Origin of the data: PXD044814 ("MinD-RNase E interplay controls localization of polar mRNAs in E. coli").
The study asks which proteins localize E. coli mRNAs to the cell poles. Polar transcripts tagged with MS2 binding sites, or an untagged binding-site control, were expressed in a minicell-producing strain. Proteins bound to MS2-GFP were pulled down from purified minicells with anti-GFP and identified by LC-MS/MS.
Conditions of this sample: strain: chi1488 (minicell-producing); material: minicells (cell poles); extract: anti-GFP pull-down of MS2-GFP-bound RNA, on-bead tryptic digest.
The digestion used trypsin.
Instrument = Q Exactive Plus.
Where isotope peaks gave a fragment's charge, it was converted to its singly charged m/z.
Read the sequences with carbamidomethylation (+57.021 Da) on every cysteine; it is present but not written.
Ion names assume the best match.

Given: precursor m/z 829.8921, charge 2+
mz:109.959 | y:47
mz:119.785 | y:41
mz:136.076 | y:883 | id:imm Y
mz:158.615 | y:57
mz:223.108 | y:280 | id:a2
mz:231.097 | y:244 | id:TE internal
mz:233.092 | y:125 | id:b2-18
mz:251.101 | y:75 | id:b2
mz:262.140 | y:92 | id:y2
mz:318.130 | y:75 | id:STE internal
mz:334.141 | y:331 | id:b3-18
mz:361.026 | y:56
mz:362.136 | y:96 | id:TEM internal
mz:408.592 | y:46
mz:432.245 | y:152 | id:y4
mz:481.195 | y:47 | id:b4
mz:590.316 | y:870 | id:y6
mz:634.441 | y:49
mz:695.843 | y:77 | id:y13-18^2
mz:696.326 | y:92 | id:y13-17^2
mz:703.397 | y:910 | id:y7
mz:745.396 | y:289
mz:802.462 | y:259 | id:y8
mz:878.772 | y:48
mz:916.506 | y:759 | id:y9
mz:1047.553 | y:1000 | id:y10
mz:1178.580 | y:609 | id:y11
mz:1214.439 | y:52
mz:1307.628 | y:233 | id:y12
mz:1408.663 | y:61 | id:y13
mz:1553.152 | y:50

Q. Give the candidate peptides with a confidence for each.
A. YSTEMMNVISAGLDK
Confidence in the match: almost certain, 99%

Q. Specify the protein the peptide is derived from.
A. Outer membrane protein assembly factor BamC (bamC, P0A903), residues 197 to 211.